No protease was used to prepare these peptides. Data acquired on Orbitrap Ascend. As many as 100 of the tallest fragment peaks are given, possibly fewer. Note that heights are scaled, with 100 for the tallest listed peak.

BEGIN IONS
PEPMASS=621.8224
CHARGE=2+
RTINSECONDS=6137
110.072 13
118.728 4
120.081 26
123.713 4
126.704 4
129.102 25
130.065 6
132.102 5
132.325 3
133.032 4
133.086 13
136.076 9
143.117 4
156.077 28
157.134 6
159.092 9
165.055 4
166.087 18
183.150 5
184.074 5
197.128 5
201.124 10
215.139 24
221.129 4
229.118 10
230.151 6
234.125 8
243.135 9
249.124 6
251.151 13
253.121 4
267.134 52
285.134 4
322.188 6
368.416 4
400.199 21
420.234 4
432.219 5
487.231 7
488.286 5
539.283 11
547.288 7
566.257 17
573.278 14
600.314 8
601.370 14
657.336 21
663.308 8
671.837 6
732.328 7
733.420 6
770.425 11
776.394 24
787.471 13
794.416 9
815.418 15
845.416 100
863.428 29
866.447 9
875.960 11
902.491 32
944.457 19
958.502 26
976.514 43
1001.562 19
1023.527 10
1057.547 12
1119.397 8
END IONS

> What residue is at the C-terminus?
F, phenylalanine.

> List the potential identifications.
LHAEDPLSITF
Probability correct: 99%

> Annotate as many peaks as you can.
166.087 → y1
267.134 → y2
251.151 → b2
322.188 → b3
566.257 → b5
663.308 → b6
776.394 → b7
863.428 → b8
432.219 → b8^2+
976.514 → b9
539.283 → b10^2+
249.124 → y2-H2O
845.416 → b8-H2O
958.502 → b9-H2O
197.128 → internal IT-H2O
201.124 → internal LS
215.139 → internal IT
110.072 → imm H
120.081 → imm F

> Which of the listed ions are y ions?
y1 and y2.

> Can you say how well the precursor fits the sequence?
The calculated m/z equals 621.8219; accordingly, the error equals +0.8 ppm.